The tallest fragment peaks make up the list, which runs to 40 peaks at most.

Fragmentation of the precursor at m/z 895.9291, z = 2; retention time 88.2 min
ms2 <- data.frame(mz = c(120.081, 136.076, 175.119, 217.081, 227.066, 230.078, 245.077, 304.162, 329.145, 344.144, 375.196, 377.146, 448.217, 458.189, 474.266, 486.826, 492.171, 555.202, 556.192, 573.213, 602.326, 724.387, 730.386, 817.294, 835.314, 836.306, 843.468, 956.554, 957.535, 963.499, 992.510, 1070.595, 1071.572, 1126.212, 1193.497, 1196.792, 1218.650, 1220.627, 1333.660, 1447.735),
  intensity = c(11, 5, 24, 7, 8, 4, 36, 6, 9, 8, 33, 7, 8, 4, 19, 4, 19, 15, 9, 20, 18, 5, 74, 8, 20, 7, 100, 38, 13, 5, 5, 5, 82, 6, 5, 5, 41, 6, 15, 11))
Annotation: 120.081 imm F; 175.119 y1; 217.081 a2; 227.066 b2-H2O; 230.078 int(ND); 245.077 b2; 304.162 y2; 329.145 int(DVN); 344.144 b3; 375.196 y3; 377.146 int(NDF); 458.189 b4; 474.266 y4; 492.171 int(NDFD); 555.202 b5-H2O; 556.192 b5-NH3; 573.213 b5; 602.326 y5; 730.386 y6; 817.294 b7-H2O; 835.314 b7; 843.468 y7; 956.554 y8; 1071.572 y9; 1218.650 y10; 1333.660 y11; 1447.735 y12
Candidates:
1. [Acetyl]-SDVNDFDIIQQVAER, 80%

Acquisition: Organism of origin: Drosophila melanogaster. Recorded for this sample: strain: w1118; material: sperm from seminal vesicles; time: 7 days old; medium: cornmeal medium. enzyme=trypsin. Acquired on Q Exactive.